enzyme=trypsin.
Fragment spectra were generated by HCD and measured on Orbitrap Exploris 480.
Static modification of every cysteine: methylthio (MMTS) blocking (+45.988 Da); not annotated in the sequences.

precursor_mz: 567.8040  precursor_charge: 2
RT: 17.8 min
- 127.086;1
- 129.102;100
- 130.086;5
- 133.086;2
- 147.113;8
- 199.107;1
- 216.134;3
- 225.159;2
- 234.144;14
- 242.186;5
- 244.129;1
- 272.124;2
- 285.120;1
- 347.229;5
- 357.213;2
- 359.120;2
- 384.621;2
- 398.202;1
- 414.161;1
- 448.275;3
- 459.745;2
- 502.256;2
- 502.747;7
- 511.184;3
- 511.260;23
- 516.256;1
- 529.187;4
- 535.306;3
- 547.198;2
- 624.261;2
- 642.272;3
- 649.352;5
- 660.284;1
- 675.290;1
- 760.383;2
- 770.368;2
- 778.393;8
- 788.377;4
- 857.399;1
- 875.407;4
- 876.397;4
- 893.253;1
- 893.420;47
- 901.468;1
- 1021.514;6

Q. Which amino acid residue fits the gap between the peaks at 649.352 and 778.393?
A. The gap comes to 129.041. The residue that fits is glutamate (E), residue mass 129.043.

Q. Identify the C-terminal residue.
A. Lysine, K.

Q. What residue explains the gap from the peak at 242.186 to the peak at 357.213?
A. A difference of 115.027 is observed; it matches aspartate (D), residue mass 115.027.

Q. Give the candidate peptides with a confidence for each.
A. LKDENSTLSK
Est. probability: 0.99
Also possible: nothing close

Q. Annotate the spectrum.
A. y(1)-18 (129.102), y(1)-17 (130.086), y(1) (147.113), y(2)-18 (216.134), b(2)-17 (225.159), y(2) (234.144), b(2) (242.186), int. KD (244.129), y(3) (347.229), b(3) (357.213), int. DEN (359.120), y(4) (448.275), y(9)-18(2+) (502.256), y(9)-17(2+) (502.747), y(9)(2+) (511.260), y(5) (535.306), y(6) (649.352), y(7)-18 (760.383), b(7)-18 (770.368), y(7) (778.393), b(7) (788.377), y(8)-18 (875.407), y(8)-17 (876.397), y(8) (893.420), b(8) (901.468), y(9) (1021.514)

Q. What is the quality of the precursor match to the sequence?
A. The expected m/z is 567.8037, making the error +0.6 ppm.

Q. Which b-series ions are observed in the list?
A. b2, b3, b7 and b8.